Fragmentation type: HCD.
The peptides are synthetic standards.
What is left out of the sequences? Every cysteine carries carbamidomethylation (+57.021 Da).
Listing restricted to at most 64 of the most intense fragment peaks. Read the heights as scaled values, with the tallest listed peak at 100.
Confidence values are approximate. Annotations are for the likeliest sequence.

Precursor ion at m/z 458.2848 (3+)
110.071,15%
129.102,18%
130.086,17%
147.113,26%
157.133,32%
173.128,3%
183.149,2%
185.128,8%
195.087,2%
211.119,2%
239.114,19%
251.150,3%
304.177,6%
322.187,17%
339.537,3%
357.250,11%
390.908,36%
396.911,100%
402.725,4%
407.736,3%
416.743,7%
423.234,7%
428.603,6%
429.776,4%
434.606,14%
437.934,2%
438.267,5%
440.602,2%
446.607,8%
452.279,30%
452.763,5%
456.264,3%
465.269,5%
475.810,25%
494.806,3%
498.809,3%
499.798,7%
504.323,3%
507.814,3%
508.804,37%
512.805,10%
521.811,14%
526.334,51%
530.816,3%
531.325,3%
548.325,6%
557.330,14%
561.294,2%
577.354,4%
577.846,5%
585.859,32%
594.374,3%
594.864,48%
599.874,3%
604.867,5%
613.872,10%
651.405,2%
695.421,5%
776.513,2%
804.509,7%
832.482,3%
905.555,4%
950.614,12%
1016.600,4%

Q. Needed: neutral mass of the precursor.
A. Neutral mass = 3 × (m/z − 1.00728) = 1371.833 Da.

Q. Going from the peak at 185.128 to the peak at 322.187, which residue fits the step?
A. The spacing of 137.059 matches histidine (H), whose residue mass is 137.059.

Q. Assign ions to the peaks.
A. 147.113 (y(1) +K) | 357.250 (y(3) +PL) | 950.614 (y(8)) | 475.810 (y(8)^2+) | 526.334 (y(9)^2+ +T) | 594.864 (y(10)^2+ +H) | 396.911 (y(10)^3+) | 651.405 (y(11)^2+ +L) | 434.606 (y(11)^3+) | 185.128 (b(2) +AL) | 322.187 (b(3) +H) | 423.234 (b(4) +T) | 402.725 (b(7)^2+ +PQR) | 1016.600 (b(9) +VL) | 508.804 (b(9)^2+) | 557.330 (b(10)^2+ +P) | 613.872 (b(11)^2+ +L) | 129.102 (y(1)-H2O) | 130.086 (y(1)-NH3) | 585.859 (y(10)-H2O^2+) | 304.177 (b(3)-H2O) | 499.798 (b(9)-H2O^2+) | 548.325 (b(10)-H2O^2+) | 604.867 (b(11)-H2O^2+) | 157.133 (a(2)) | 452.279 (precursor-H2O^3+) | 211.119 (internal HT-CO) | 239.114 (internal HT) | 251.150 (internal LH) | 594.374 (internal PQRVL) | 110.071 (H immonium)

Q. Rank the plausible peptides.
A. ALHTPQRVLPLK, 99%